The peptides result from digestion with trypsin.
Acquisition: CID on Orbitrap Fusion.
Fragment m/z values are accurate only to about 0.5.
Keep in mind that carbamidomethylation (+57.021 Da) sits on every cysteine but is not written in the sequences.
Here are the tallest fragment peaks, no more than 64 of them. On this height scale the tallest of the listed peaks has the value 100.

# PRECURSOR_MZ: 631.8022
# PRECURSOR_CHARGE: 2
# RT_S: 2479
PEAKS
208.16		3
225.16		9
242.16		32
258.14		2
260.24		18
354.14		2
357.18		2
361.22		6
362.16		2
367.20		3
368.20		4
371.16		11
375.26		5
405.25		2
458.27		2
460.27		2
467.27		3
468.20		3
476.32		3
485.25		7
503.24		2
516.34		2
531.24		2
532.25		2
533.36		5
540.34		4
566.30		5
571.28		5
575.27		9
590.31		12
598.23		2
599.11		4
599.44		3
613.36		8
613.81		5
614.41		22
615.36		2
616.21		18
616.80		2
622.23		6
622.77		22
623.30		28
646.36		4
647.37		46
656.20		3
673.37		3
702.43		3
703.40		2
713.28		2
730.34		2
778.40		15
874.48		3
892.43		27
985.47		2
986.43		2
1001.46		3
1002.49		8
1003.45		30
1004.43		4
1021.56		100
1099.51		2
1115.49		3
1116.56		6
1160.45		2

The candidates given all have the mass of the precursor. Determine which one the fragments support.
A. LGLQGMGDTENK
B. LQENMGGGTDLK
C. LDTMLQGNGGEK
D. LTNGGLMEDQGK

Best fit: B
The matched b and y ions number 3 for A, 18 for B, 4 for C and 4 for D.

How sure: firm
Ion assignments:
260.24: y2+
375.26: y3+
476.32: y4+
533.36: y5+
590.31: y6+
647.37: y7+
778.40: y8+
892.43: y9+
1021.56: y10+
575.27: y11++
242.16: b2+
371.16: b3+
485.25: b4+
616.21: b5+
673.37: b6+
730.34: b7+
1003.45: b10+
1116.56: b11+
458.27: y4-H2O+
516.34: y5-NH3+
874.48: y9-H2O+
225.16: b2-NH3+
354.14: b3-NH3+
467.27: b4-H2O+
598.23: b5-H2O+
656.20: b6-NH3+
713.28: b7-NH3+
985.47: b10-H2O+
986.43: b10-NH3+
1099.51: b11-NH3+
702.43: a7+
622.77: precursor-H2O++